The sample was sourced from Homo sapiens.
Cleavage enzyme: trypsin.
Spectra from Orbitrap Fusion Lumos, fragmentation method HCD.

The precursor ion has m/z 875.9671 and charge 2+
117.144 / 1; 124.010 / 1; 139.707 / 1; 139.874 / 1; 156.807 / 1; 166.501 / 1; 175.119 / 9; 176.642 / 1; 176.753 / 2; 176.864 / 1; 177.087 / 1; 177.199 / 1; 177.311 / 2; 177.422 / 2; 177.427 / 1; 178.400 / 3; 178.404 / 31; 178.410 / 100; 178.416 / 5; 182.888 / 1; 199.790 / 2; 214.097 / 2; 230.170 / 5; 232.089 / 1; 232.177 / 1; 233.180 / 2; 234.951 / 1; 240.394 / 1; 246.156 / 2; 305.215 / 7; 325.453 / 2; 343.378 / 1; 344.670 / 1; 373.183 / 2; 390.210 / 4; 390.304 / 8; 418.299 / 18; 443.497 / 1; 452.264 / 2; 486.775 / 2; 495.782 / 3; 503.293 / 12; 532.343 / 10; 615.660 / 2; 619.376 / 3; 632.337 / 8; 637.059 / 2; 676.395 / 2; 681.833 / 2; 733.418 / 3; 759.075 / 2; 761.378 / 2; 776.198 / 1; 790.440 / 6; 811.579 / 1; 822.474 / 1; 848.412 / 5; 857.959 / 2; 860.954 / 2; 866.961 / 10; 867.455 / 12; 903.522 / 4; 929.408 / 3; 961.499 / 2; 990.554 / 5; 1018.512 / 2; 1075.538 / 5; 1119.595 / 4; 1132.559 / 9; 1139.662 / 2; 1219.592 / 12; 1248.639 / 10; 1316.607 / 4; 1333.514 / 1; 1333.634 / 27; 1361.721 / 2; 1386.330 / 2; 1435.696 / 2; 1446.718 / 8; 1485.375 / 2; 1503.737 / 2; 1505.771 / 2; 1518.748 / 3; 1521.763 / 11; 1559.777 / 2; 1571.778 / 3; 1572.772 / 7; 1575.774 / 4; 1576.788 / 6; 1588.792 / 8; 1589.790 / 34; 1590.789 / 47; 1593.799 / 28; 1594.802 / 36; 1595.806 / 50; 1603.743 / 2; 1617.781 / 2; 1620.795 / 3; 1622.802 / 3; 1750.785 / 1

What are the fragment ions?
* 175.12 = y1
* 246.16 = y2
* 305.22 = intact tag
* 373.18 = y4-NH3
* 390.21 = y4
* 390.30 = a1
* 418.30 = b1
* 503.29 = y5
* 532.34 = b2
* 619.38 = b3
* 632.34 = y6
* 676.40 = b4
* 733.42 = b5
* 761.38 = y7
* 790.44 = b6
* 848.41 = y8
* 866.96 = p-H2O^2
* 867.46 = p-NH3^2
* 903.52 = b7
* 961.50 = y9
* 990.55 = b8
* 1018.51 = y10
* 1075.54 = y11
* 1119.60 = b9
* 1132.56 = y12
* 1219.59 = y13
* 1248.64 = b10
* 1316.61 = y14-NH3
* 1333.63 = y14
* 1361.72 = b11
* 1505.77 = b13
* 1559.78 = b14-NH3

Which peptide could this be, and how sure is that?
[TMTpro]-LNSGGGLSEELGSAR
P(correct): 99%
Lower-ranked matches: none